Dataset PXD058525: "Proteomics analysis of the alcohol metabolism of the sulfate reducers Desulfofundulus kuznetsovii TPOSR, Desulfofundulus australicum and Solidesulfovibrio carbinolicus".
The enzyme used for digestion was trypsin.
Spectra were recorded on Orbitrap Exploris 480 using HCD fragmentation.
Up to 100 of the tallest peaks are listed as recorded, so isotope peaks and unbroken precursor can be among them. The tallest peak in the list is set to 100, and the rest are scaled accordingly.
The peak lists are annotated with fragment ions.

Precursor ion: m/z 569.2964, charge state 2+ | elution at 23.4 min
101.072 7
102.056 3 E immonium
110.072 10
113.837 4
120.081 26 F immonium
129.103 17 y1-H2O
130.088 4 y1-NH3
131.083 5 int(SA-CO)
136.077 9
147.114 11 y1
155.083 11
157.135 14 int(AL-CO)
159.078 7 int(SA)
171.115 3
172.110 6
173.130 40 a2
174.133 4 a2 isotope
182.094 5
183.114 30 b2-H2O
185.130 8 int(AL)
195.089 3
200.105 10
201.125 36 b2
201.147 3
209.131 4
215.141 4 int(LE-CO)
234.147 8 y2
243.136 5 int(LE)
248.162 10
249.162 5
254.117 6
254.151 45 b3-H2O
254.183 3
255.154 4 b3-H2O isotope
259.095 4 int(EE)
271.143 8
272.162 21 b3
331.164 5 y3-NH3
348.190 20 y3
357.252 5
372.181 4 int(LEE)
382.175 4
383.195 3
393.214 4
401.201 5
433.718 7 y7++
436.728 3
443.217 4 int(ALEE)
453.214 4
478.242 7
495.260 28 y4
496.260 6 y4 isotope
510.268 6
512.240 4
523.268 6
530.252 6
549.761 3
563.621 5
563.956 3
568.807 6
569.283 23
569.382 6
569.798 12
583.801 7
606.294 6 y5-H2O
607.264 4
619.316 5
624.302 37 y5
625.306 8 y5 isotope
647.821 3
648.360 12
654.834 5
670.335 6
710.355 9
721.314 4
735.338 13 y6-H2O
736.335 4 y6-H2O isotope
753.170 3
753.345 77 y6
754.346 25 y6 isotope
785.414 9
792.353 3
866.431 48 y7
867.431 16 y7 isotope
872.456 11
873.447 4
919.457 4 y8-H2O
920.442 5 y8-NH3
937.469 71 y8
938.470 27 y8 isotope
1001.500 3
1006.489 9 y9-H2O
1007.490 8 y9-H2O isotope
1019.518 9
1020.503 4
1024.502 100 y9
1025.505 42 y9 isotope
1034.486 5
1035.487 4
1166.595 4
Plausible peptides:
1. ISALEEFNSK (99%)
Modified residues: none | Error: +6.1 ppm | Explained intensity: 72% | Bond coverage: 9 of 9 | Protein: FAD-binding oxidoreductase (C3Y92_05360, A0A4P6HLB4) | Location: 396-405
Further peaks fit a co-eluting peptide: QAAQAAFFSHGLTETK/3 at m/z 569.62, with b2 200.105, y2 248.162, b3 271.143, y6 648.360, y8 872.456, y9 1019.518, y10 1166.595